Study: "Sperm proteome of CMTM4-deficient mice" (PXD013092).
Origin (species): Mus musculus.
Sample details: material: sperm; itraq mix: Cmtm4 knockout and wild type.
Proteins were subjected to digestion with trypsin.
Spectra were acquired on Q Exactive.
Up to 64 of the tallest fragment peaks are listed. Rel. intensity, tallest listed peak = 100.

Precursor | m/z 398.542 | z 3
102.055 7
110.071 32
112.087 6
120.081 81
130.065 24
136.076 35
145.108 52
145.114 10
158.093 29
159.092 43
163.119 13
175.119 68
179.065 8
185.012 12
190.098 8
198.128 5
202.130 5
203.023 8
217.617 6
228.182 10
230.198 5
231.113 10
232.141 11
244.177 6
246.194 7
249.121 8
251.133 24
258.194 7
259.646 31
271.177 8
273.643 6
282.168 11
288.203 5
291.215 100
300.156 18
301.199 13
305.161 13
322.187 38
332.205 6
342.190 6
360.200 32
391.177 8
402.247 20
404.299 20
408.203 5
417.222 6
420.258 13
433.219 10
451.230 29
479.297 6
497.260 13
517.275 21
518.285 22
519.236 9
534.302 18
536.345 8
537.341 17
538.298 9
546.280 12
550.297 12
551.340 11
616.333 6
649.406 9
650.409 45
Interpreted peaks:
175.119  y1 +R
322.187  y2 +F
451.230  y3 +E
550.297  y4 +V
282.168  b1 +(itraq4)-H
497.260  b3 +TN
158.093  y1-NH3
305.161  y2-NH3
433.219  y3-H2O
102.055  imm E
110.071  imm H
112.087  imm R-NH3
120.081  imm F
145.108  tag ion
Top candidate: (itraq4)-HTNFVEFR, almost certain
Formula: C52[13C]3H80N15[15N]O14
Calculated monoisotopic mass: 1192.6111 Da
Intensity explained: 35%
Cleavages seen: 6 of 7
Neutral mass: 1192.604 Da
Residues whose order the peaks leave open: T2-N3